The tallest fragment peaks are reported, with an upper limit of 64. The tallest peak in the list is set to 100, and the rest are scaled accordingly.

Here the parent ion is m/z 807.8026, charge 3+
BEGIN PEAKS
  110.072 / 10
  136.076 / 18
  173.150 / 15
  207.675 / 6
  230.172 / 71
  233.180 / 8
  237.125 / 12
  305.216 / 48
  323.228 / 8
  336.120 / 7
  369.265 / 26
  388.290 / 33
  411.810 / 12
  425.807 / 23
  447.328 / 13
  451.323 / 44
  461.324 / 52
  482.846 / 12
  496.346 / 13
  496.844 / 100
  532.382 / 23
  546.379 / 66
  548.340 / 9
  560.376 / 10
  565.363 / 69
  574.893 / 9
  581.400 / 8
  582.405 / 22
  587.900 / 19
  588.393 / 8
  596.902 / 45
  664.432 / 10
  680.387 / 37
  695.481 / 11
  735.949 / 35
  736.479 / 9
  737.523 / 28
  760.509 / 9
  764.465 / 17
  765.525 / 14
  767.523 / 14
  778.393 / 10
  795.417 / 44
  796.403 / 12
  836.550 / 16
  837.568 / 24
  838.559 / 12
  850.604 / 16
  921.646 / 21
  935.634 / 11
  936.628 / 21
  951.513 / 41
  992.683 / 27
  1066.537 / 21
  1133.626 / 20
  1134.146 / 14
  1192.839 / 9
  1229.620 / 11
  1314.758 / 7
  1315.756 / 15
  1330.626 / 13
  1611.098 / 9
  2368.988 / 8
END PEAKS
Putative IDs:
  (+304.21)-K(+304.21)IANITDVC(+57.02)ESMK(+304.21), probability 90%
Modifications: a TMTpro tag on the N-terminus, a TMTpro tag on K1, carbamidomethylation on C9 and a TMTpro tag on K13 | Formula: C86[13C]21H184N20[15N]6O31S2 | Theoretical neutral mass: 2420.3589 Da | Precursor error: +11.2 ppm | Explained intensity: 19% | Bonds covered: 5 of 12 | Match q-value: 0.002 | Protein's organism: Mus musculus
Fragment ions: 305.216 cleaved tag, 369.265 b1^2+, 425.807 b2^2+, 451.323 y1, 461.324 b3^2+, 574.893 b5^2+, 737.523 b1, 850.604 b2, 921.646 b3

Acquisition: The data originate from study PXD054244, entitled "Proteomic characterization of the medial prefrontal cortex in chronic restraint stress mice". Sample origin: Mus musculus. Conditions of this sample: material: medial prefrontal cortex. Digestion was done with trypsin. Analysis was carried out on Orbitrap Fusion Lumos.